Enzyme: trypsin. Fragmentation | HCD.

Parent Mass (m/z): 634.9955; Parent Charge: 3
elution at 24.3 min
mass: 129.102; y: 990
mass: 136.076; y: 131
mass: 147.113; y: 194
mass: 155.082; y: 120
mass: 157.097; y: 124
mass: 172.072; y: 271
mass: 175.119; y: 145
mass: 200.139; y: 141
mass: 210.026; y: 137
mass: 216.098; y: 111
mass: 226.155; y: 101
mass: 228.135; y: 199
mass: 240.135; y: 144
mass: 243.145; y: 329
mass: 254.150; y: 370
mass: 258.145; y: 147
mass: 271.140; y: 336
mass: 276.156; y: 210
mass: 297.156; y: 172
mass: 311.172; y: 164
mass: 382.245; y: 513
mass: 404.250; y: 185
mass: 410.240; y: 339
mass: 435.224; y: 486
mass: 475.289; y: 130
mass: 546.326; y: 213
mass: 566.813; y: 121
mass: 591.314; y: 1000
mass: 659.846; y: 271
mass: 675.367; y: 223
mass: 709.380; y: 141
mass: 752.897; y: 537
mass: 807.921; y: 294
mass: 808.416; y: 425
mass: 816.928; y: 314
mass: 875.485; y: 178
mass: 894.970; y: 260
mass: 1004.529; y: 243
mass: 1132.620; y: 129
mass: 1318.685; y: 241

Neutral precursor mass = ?
That works out to 1901.965 Da: (m/z − 1.00728) × 3.

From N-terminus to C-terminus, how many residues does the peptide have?
Number of residues: 18.

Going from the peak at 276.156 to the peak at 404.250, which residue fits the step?
The match is lysine (K): gap 128.094, residue mass 128.095.

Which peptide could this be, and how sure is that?
- (carb)-AGVQSVGEKESLEAAKEK (prob. 99%)

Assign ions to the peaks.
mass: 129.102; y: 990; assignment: y1-H2O
mass: 136.076; y: 131; assignment: n/a
mass: 147.113; y: 194; assignment: y1
mass: 155.082; y: 120; assignment: n/a
mass: 157.097; y: 124; assignment: internal-GV
mass: 172.072; y: 271; assignment: b2
mass: 175.119; y: 145; assignment: n/a
mass: 200.139; y: 141; assignment: internal-AK
mass: 210.026; y: 137; assignment: n/a
mass: 216.098; y: 111; assignment: internal-QS
mass: 226.155; y: 101; assignment: n/a
mass: 228.135; y: 199; assignment: internal-VQ
mass: 240.135; y: 144; assignment: n/a
mass: 243.145; y: 329; assignment: a3
mass: 254.150; y: 370; assignment: n/a
mass: 258.145; y: 147; assignment: y2-H2O
mass: 271.140; y: 336; assignment: b3
mass: 276.156; y: 210; assignment: y2
mass: 297.156; y: 172; assignment: n/a
mass: 311.172; y: 164; assignment: n/a
mass: 382.245; y: 513; assignment: n/a
mass: 404.250; y: 185; assignment: y3
mass: 410.240; y: 339; assignment: n/a
mass: 435.224; y: 486; assignment: n/a
mass: 475.289; y: 130; assignment: y4
mass: 546.326; y: 213; assignment: y5
mass: 566.813; y: 121; assignment: y10 2+
mass: 591.314; y: 1000; assignment: n/a
mass: 659.846; y: 271; assignment: y12 2+
mass: 675.367; y: 223; assignment: y6
mass: 709.380; y: 141; assignment: y13 2+
mass: 752.897; y: 537; assignment: y14 2+
mass: 807.921; y: 294; assignment: y15-H2O 2+
mass: 808.416; y: 425; assignment: y15-NH3 2+
mass: 816.928; y: 314; assignment: y15 2+
mass: 875.485; y: 178; assignment: y8
mass: 894.970; y: 260; assignment: y17 2+
mass: 1004.529; y: 243; assignment: y9
mass: 1132.620; y: 129; assignment: y10
mass: 1318.685; y: 241; assignment: y12

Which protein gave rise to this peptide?
Zinc finger CCCH domain-containing protein 18 (ZC3H18, Q86VM9), residues 169 to 186.

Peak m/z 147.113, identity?
That peak, m/z 147.113, is y1: the last residue (K), charge 1+.

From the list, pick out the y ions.
y1, y2, y3, y4, y5, y6, y8, y9, y10, y12, y13, y14, y15 and y17.

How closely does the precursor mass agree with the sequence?
Theoretical m/z 634.9971; mass error -2.5 ppm.